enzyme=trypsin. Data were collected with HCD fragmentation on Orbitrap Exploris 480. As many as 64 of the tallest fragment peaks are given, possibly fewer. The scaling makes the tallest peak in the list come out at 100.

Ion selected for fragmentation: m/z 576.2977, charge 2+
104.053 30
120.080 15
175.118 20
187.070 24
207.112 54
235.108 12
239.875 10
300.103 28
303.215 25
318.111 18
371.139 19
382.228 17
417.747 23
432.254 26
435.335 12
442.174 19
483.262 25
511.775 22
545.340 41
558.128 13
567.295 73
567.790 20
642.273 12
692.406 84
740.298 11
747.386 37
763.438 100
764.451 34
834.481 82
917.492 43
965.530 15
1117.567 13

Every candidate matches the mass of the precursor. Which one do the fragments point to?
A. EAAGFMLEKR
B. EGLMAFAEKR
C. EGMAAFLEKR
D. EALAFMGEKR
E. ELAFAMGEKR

Chosen: C (EGMAAFLEKR).

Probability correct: 99%
Labelled peaks:
y6: 763.438
y5: 692.406
y7: 834.481
precursor-H2O++: 567.295
y4: 545.340
imm. M: 104.053
b3-H2O: 300.103
y3: 432.254
y2: 303.215
y8++: 483.262
b2: 187.070
y7++: 417.747
y9++: 511.775
precursor-NH3++: 567.790
y1: 175.118
b4-H2O: 371.139
b5-H2O: 442.174
b3: 318.111
y6++: 382.228
imm. F: 120.080
y8: 965.530